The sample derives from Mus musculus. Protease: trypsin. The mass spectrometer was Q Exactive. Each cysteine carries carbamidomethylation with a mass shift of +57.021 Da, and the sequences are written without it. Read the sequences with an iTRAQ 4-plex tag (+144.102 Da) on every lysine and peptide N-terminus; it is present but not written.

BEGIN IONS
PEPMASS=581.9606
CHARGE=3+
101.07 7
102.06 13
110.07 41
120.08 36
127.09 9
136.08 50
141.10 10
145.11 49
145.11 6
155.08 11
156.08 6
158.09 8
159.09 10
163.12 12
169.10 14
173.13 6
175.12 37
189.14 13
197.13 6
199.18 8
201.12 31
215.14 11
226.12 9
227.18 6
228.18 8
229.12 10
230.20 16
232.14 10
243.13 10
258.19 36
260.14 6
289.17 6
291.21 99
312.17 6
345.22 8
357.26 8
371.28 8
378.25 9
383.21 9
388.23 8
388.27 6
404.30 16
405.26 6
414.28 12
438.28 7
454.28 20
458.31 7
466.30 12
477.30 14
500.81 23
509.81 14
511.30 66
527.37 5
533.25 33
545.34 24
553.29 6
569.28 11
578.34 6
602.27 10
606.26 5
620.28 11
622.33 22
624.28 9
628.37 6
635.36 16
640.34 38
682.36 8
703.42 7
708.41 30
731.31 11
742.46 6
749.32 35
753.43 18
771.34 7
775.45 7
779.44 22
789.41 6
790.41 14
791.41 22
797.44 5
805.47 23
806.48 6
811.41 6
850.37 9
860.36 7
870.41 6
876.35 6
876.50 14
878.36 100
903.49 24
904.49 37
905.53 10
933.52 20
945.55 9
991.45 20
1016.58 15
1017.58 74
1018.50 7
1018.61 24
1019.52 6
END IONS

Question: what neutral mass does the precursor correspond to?
That works out to 1742.860 Da: (m/z − 1.00728) × 3.

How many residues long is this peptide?
Number of residues: 12.

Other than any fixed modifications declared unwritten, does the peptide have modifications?
No, there is none to report.

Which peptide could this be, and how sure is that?
1. SWDSEEILEGYK, 99%

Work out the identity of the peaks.
imm. E = 102.06; imm. Y = 136.08; whole tag = 145.11; imm. W = 159.09; b1 = 232.14; y1 = 291.21; y2 = 454.28; y3 = 511.30; b3 = 533.25; b4-H2O = 602.27; b4 = 620.28; y4-H2O = 622.33; y4 = 640.34; b5-H2O = 731.31; b5 = 749.32; y5 = 753.43; a6 = 850.37; b6-H2O = 860.36; b6 = 878.36; b7 = 991.45

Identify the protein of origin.
Asparagine--tRNA ligase, cytoplasmic (Nars1, Q8BP47), residues 490 to 501.